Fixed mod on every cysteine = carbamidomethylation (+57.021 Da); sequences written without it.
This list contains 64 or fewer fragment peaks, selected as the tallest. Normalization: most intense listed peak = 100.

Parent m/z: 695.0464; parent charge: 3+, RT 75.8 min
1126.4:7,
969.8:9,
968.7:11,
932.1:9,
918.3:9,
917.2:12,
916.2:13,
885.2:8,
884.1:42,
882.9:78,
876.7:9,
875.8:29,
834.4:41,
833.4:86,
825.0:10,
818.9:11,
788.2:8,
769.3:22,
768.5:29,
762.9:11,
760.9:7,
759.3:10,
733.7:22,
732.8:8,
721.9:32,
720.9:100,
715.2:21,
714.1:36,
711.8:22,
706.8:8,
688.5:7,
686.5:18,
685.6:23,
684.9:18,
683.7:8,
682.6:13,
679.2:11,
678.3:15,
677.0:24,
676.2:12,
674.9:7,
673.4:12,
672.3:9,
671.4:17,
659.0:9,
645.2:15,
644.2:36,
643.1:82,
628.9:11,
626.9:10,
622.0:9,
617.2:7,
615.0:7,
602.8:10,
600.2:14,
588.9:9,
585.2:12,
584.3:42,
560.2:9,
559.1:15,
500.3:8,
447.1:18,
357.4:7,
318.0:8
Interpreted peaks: 447.1 (y3) | 643.1 (y5) | 714.1 (y6) | 357.4 (y6++) | 500.3 (y9++) | 584.3 (y11++) | 762.9 (y14++) | 559.1 (b5) | 916.2 (b8) | 600.2 (b11++) | 628.9 (b12++) | 685.6 (b13++) | 720.9 (b14++) | 818.9 (b16++) | 676.2 (b13-H2O++) | 711.8 (b14-H2O++) | 759.3 (a7) | 644.2 (y5 M+1) | 715.2 (y6 M+1)
Call: KLFGIDIEPADGLAPVWNK
How sure: 0.99
Calculated mass: 2082.1150 Da; Error: +1.1 ppm; Share of listed intensity explained: 39%; Cleavages seen: 8 of 18; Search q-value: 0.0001

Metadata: Cleaved with trypsin. Fragmentation mode: CID. Fragment m/z values are accurate only to about 0.5.